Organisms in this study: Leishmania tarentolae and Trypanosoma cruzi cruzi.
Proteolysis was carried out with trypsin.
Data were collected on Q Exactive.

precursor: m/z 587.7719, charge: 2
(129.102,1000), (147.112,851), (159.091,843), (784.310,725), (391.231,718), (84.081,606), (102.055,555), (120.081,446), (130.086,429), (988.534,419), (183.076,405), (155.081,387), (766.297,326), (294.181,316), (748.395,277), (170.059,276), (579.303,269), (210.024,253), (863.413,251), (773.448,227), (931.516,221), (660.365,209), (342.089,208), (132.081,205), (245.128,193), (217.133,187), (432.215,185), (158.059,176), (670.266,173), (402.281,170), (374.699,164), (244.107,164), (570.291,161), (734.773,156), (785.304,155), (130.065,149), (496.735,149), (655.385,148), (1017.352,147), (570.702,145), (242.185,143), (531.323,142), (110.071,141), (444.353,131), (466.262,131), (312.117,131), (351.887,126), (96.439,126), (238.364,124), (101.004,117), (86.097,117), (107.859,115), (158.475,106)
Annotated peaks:
y1	147.112
y2	294.181
y3	391.231
y6	748.395
y6++	374.699
y7	863.413
y7++	432.215
y8++	496.735
b2	183.076
b3	312.117
b6	670.266
b7	784.310
y1-H2O	129.102
y1-NH3	130.086
b7-H2O	766.297
a2	155.081
PF-CO internal	217.133
PF internal	245.128
imm(K-NH3)	84.081
imm(E)	102.055
imm(F)	120.081
Plausible peptides:
1. [Gln->pyro-Glu]-QAEDDKNPFK (0.99)
Chemical formula: C51H75N13O19
Calculated monoisotopic mass: 1173.5302 Da
Precursor error: -0.8 ppm
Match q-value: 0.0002
From protein: Uncharacterized protein (C3747_187g137c, A0A2V2V354)
Neutral mass: 1173.529 Da
Residues whose order the peaks leave open: Q1-A2, D5-K6